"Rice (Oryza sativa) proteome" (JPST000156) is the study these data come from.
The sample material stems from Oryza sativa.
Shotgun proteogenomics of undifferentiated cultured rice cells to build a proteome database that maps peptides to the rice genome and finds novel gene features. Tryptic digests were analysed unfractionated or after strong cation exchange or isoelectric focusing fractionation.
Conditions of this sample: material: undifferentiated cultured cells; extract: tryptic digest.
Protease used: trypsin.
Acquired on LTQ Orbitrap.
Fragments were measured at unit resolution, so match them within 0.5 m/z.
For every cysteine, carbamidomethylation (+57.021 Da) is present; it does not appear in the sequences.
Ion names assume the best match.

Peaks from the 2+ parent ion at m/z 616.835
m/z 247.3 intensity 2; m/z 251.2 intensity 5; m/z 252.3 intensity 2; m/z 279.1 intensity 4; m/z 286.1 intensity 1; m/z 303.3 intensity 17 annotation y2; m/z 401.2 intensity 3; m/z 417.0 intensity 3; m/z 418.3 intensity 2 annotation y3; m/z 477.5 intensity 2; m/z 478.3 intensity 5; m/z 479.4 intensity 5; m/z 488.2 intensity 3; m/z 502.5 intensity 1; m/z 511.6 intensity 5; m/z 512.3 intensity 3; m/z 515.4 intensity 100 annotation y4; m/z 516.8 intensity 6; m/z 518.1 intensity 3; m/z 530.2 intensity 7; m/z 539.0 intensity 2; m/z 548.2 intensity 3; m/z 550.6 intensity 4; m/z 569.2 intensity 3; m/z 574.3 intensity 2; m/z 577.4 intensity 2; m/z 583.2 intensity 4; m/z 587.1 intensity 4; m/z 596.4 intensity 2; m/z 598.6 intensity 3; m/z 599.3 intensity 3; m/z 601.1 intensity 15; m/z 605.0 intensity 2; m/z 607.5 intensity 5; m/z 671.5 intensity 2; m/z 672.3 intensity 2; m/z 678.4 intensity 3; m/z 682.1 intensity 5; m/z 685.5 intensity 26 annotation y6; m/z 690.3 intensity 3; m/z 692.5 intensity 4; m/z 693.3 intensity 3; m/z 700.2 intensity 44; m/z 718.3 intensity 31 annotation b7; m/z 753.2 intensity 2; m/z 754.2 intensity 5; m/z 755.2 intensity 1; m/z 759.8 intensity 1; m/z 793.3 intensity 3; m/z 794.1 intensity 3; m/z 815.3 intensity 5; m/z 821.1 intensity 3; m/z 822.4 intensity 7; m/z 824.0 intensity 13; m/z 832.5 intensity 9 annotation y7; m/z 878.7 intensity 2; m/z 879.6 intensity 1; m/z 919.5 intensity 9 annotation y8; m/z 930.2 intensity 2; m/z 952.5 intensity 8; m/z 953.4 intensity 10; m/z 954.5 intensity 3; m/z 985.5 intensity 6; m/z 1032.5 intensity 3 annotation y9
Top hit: SILSFAVPDQR, almost certain, 99%
Molecular formula: C55H89N15O17
Calculated mass: 1231.6561 Da
Bond coverage: 7 of 10
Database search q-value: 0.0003
Measured neutral mass: 1231.655 Da
Residues the ladder does not order: S1-I2, A6-V7, Q10-R11